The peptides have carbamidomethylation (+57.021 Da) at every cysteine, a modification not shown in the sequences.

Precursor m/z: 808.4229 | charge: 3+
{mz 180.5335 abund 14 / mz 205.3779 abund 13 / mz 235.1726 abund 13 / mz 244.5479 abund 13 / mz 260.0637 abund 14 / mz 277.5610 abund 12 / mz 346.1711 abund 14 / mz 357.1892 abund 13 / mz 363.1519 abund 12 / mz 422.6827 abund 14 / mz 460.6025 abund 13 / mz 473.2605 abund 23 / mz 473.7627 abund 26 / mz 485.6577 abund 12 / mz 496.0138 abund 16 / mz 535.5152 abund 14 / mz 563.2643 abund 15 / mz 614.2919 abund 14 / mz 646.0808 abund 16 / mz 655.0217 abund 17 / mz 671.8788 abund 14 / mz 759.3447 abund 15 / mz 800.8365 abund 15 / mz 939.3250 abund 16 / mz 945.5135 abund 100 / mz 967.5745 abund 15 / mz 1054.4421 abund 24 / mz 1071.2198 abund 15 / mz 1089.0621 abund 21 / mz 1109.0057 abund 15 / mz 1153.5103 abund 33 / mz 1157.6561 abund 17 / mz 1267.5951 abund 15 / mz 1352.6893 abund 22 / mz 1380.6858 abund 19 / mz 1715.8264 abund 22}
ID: VFDGELQEGGVLIVPQNFAVAAK and a sodium ion in place of a proton (+21.982 Da), position not fixed by the fragments
Confidence in the match: 40%
Competing matches: none of these 60%
Observed mass: 2422.247 Da
Annotation: 945.5135 (y9), 473.2605 (y9 2+), 1157.6561 (y11), 1089.0621 (y21 2+), 1054.4421 (b10), 1153.5103 (b11), 473.7627 (y9 2+ isotope)

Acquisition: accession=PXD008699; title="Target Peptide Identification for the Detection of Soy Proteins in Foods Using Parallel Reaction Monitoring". Derived from Glycine max. The digesting enzyme was trypsin. Instrument: Q Exactive, HCD.